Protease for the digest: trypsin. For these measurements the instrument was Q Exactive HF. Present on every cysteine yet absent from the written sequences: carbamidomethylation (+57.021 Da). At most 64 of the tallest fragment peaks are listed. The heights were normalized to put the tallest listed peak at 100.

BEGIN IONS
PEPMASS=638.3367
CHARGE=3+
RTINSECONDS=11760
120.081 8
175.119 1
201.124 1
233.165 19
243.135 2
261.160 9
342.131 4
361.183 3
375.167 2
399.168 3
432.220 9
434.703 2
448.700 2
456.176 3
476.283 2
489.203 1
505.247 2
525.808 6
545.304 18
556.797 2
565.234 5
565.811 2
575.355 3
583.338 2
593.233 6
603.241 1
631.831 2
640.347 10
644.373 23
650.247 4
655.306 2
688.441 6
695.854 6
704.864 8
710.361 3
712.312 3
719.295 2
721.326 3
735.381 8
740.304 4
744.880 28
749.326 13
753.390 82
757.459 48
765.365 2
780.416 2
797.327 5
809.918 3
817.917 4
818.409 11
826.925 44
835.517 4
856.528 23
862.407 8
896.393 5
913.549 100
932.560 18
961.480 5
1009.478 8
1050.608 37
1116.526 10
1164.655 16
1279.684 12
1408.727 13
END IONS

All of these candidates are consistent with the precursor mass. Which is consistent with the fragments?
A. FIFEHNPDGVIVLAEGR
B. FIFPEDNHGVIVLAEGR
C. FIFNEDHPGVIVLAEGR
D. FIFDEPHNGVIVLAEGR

FIFPEDNHGVIVLAEGR, listed as B. Looking at matched b and y ions, we get 11 for A, 18 for B, 11 for C and 12 for D.

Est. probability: 99%
Peak annotations: 120.08 = imm F, 175.12 = y1, 233.17 = a2, 261.16 = b2, 342.13 = internal PED, 361.18 = y3, 432.22 = y4, 456.18 = internal PEDN, 489.20 = internal FPED, 525.81 = y10 2+, 545.30 = y5, 593.23 = internal PEDNH, 631.83 = y12-NH3 2+, 640.35 = y12 2+, 644.37 = y6, 695.85 = y13-H2O 2+, 704.86 = y13 2+, 744.88 = y14-NH3 2+, 753.39 = y14 2+, 757.46 = y7, 817.92 = y15-H2O 2+, 818.41 = y15-NH3 2+, 826.93 = y15 2+, 856.53 = y8, 913.55 = y9, 1050.61 = y10, 1164.66 = y11, 1279.68 = y12, 1408.73 = y13